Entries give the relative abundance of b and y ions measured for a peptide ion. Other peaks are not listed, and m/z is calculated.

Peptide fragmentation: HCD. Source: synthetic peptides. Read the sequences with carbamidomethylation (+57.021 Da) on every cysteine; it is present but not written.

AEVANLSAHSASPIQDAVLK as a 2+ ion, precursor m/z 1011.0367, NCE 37
147.113 450 y1
201.087 999 b2
260.197 649 y2
300.155 749 b3
359.265 190 y3
371.193 160 b4
430.302 270 y4
485.235 110 b5
545.329 160 y5
598.320 150 b6
673.388 130 y6
883.525 330 y8
893.448 180 b9
970.557 120 y9
980.480 220 b10
1041.594 110 y10
1051.517 140 b11
1128.626 140 y11
1138.549 320 b12
1265.685 180 y12
1336.722 130 y13
1348.686 120 b14
1423.754 140 y14

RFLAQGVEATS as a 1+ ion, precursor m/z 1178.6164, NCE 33
304.177 150 b2
417.261 170 b3
488.298 310 b4
616.357 290 b5
772.446 130 b7
901.489 999 b8
972.526 130 b9
1073.574 390 b10

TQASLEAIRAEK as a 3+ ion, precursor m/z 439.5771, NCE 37
147.113 220 y1
230.114 390 b2
276.155 30 y2
344.211 80 y6++
347.193 80 y3
408.732 130 y7++
465.274 90 y8++
503.294 160 y4
508.790 80 y9++
616.378 290 y5
687.415 879 y6
816.457 999 y7
929.541 200 y8
1016.573 130 y9

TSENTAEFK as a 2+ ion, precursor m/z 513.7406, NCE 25
147.113 130 y1
189.087 629 b2
294.181 260 y2
318.130 60 b3
419.701 50 y7++
423.224 110 y3
432.173 20 b4
463.217 180 y8++
494.261 160 y4
595.309 210 y5
709.352 500 y6
838.394 999 y7
880.368 20 b8
925.426 350 y8

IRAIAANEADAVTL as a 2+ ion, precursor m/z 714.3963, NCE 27
132.102 50 y1
233.150 999 y2
270.192 20 b2
332.218 50 y3
341.230 20 b3
420.240 150 b8++
454.314 100 b4
455.759 90 b9++
513.272 779 b10++
525.351 80 b5
548.791 440 b11++
589.319 20 y6
596.388 90 b6
598.325 100 b12++
648.849 380 b13++
710.431 70 b7
839.473 90 b8
910.510 90 b9
1025.537 220 b10
1096.575 549 b11
1195.643 639 b12
1296.691 10 b13

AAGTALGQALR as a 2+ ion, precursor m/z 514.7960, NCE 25
143.081 190 b2
175.119 70 y1
200.103 80 b3
288.203 50 y2
301.151 170 b4
329.206 20 y6++
359.240 70 y3
364.724 40 y7++
372.188 150 b5
415.248 40 y8++
443.759 80 y9++
479.277 40 y10++
485.272 100 b6
487.299 90 y4
542.293 10 b7
544.320 999 y5
657.404 659 y6
728.441 509 y7
741.389 10 b9
829.489 80 y8
854.473 10 b10
886.510 300 y9
957.548 10 y10

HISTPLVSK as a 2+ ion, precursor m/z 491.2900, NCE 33
147.113 440 y1
234.145 919 y2
251.150 979 b2
268.645 110 b5++
325.187 40 b6++
333.213 320 y3
338.182 60 b3
374.721 20 b7++
418.237 20 b8++
439.230 370 b4
446.297 30 y4
536.283 50 b5
543.350 599 y5
644.398 100 y6
649.367 679 b6
731.430 999 y7
748.435 160 b7
835.467 40 b8
844.514 380 y8

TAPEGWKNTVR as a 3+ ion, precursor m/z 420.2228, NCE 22
173.092 120 b2
430.741 30 y7++
489.278 20 y4
495.262 30 y8++
543.788 999 y9++
579.307 50 y10++
860.474 20 y7

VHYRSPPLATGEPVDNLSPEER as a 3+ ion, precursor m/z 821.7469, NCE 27
175.119 60 y1
237.135 150 b2
304.162 70 y2
370.696 50 b6++
400.198 20 b3
419.222 70 b7++
475.764 140 b8++
511.283 250 b9++
530.257 300 y4
556.299 50 b4
561.806 170 b10++
578.286 999 y10++
590.317 210 b11++
617.289 400 y5
642.807 20 y11++
643.331 70 b5
654.838 789 b12++
703.365 100 b13++
721.842 30 y13++
730.373 120 y6
752.899 50 b14++
810.412 120 b15++
844.416 170 y7
867.434 90 b16++
910.955 50 y17++
923.976 150 b17++
950.521 120 b8
959.443 410 y8
967.492 80 b18++
1021.558 210 b9
1058.511 110 y9
1114.053 140 y20++
1122.605 70 b10
1155.564 939 y10
1179.627 70 b11
1284.607 60 y11
1308.670 519 b12
1341.628 80 y12
1442.676 50 y13

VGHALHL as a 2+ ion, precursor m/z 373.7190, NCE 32
132.102 200 y1
157.097 90 b2
269.161 999 y2
294.156 130 b3
295.674 659 y5++
308.172 120 b6++
324.185 729 y6++
365.193 220 b4
382.245 180 y3
453.282 450 y4
478.277 170 b5
590.341 90 y5
615.336 50 b6
647.362 210 y6

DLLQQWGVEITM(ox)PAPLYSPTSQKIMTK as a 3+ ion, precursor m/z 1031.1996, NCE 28
147.113 91 y1
229.118 681 b2
248.160 136 y2
342.202 409 b3
379.201 136 y3
470.261 227 b4
492.285 136 y4
560.805 91 y10++
598.320 272 b5
620.380 136 y5
747.405 454 y13++
784.399 272 b6
831.450 454 y15++
841.420 182 b7
904.966 136 y16++
940.489 91 b8
955.492 272 y17++
1012.034 136 y18++
1033.571 545 y9
1069.531 136 b9
1076.555 227 y19++
1120.603 454 y10
1126.089 91 y20++
1154.600 500 y21++
1247.640 500 y22++
1283.663 318 y11
1311.669 182 y23++
1375.698 91 y24++
1430.698 91 b12
1493.803 999 y13
1564.840 91 y14
1661.893 636 y15
1808.925 91 y16

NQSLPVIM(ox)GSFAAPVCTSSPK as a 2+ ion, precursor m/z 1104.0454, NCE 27
243.109 517 b2
244.166 106 y2
330.141 259 b3
331.198 35 y3
418.230 47 y4
443.225 141 b4
519.277 59 y5
540.278 35 b5
639.346 106 b6
679.308 94 y6
752.430 82 b7
778.376 12 y7
784.876 59 y15++
875.429 681 y8
882.937 999 y17++
899.466 59 b8
939.479 141 y18++
946.466 306 y9
956.487 12 b9
982.995 24 y19++
1017.503 212 y10
1043.519 24 b10
1164.572 129 y11
1190.587 12 b11
1251.604 71 y12
1261.625 24 b12
1308.625 329 y13
1332.662 59 b13
1455.661 294 y14
1568.745 188 y15
1667.813 24 y16
1764.866 529 y17
1877.950 12 y18
1964.982 24 y19

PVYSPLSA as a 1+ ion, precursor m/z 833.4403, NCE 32
177.087 80 y2
197.128 759 b2
290.171 90 y3
360.192 529 b3
387.224 999 y4
447.224 589 b4
474.256 280 y5
544.277 190 b5
637.319 30 y6
657.361 100 b6
744.393 70 b7